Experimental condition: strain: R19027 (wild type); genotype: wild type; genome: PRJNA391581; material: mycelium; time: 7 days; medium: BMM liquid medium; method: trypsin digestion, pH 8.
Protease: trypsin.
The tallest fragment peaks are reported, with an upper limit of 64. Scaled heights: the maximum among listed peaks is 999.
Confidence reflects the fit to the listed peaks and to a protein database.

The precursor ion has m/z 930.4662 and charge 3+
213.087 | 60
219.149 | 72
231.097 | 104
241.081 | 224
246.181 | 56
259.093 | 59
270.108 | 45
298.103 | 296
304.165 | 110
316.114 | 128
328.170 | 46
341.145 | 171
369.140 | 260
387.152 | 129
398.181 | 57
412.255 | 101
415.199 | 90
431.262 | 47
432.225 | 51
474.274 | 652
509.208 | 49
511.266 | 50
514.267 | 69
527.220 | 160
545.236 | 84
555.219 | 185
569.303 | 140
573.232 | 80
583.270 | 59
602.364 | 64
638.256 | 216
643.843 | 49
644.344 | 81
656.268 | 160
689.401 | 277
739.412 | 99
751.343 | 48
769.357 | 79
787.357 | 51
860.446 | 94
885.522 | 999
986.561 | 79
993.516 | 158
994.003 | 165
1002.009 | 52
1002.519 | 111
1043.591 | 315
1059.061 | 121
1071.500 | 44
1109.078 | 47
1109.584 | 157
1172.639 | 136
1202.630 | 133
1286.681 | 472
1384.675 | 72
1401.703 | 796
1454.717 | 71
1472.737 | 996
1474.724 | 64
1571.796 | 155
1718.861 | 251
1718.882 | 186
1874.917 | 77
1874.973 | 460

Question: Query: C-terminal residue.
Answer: Lysine (K).

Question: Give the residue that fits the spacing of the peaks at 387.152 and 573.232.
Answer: It works out to 186.080, which fits tryptophan (W) (residue mass 186.079).

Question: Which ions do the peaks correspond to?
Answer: 246.181 [y2] | 474.274 [y4] | 602.364 [y5] | 689.401 [y6] | 885.522 [y8] | 986.561 [y9] | 1043.591 [y10] | 1172.639 [y11] | 1286.681 [y12] | 643.843 [y12²⁺] | 1401.703 [y13] | 1472.737 [y14] | 1571.796 [y15] | 1718.882 [y16] | 1874.973 [y18] | 1002.009 [y19²⁺] | 1109.078 [y21²⁺] | 259.093 [b2] | 316.114 [b3] | 387.152 [b4] | 573.232 [b5] | 787.357 [b7] | 1071.500 [b10] | 1384.675 [y13-NH3] | 1454.717 [y14-H2O] | 993.516 [y19-NH3²⁺] | 241.081 [b2-H2O] | 298.103 [b3-H2O] | 369.140 [b4-H2O] | 555.219 [b5-H2O] | 656.268 [b6-H2O] | 769.357 [b7-H2O] | 231.097 [a2] | 545.236 [a5] | 304.165 [int GVF] | 328.170 [int PMV] | 412.255 [int PVSK] | 432.225 [int QGVF] | 1002.519 [y19²⁺ 13C]

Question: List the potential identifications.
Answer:
1. EEGAWTIQGVFVAN(deam)NEGTPVSKPMVK, probability 95%

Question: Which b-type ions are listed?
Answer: b2, b3, b4, b5, b7 and b10.

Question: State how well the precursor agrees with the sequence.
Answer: A theoretical m/z of 930.4653 puts the error at +0.9 ppm.

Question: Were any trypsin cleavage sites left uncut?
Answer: No missed cleavages.